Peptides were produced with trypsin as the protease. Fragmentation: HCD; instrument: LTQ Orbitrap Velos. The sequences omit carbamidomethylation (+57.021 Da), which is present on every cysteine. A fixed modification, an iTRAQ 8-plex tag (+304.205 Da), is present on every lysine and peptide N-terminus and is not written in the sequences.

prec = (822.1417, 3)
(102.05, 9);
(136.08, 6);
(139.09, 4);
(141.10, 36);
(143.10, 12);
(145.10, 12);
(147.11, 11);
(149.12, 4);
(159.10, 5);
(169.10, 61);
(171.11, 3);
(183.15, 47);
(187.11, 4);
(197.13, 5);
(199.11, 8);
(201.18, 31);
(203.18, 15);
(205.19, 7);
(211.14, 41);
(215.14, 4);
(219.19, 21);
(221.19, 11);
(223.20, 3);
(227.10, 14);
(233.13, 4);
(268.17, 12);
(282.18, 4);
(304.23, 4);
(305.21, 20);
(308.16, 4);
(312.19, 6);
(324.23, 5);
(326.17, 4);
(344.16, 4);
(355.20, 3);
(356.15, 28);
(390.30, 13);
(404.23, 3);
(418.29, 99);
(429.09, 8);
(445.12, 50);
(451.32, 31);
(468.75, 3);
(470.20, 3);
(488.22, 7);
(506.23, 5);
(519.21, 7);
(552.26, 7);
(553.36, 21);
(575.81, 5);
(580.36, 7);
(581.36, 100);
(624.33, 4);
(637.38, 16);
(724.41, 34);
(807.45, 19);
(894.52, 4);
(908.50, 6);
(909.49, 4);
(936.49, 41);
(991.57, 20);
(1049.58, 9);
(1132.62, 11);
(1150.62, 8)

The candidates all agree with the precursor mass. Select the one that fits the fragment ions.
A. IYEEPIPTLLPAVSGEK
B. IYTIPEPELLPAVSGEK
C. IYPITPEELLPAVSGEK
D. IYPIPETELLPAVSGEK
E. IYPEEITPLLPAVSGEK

IYPEEITPLLPAVSGEK, listed as E.

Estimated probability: 99%
Fragment annotation: imm E 102.05 | imm Y 136.08 | int PA-CO 141.10 | int PA 169.10 | int AV 171.11 | int PL-CO 183.15 | int VS 187.11 | int IT-H2O 197.13 | int TP 199.11 | int PL 211.14 | int IT 215.14 | int PE 227.10 | int PAV 268.17 | int LPA 282.18 | tag ion 305.21 | int ITP 312.19 | int PLL 324.23 | int PAVS 355.20 | int PEE 356.15 | a1 390.30 | b1 418.29 | y1 451.32 | int YPEE 519.21 | a2 553.36 | y2 580.36 | b2 581.36 | y3 637.38 | y4 724.41 | b4 807.45 | y6 894.52 | a5 908.50 | a5 isotope 909.49 | b5 936.49 | y7 991.57 | b6 1049.58 | b7-H2O 1132.62 | b7 1150.62